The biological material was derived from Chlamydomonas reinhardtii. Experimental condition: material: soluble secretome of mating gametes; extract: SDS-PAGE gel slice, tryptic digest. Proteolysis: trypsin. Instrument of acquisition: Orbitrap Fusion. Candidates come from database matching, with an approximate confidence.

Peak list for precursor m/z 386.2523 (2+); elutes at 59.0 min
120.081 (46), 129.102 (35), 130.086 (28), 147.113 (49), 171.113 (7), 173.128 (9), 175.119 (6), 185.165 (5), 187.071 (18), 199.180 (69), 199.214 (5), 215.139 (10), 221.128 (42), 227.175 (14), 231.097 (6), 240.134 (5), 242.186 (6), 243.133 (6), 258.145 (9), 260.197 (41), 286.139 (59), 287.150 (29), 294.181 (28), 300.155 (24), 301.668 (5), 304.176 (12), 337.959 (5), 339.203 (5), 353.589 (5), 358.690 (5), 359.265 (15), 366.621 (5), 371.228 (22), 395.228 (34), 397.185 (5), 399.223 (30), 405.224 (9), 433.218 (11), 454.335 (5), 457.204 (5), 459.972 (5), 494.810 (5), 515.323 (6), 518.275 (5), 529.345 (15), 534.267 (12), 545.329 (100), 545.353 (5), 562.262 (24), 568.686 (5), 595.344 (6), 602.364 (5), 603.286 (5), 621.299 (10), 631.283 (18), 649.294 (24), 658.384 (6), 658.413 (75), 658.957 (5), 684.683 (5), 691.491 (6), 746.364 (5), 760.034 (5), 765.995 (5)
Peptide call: ILGEVIK - 45%; alternatively LLGEVIK - 45%
The I/L forms fit the peaks equally well.
Fragment assignments, assuming the first: 147.11 = y1, 260.20 = y2, 359.27 = y3, 545.33 = y5, 658.41 = y6, 227.18 = b2, 129.10 = y1-18, 130.09 = y1-17, 242.19 = y2-18, 395.23 = b4-18, 199.18 = a2, 286.14 = GEV internal, 300.16 = LGE internal, 399.22 = LGEV internal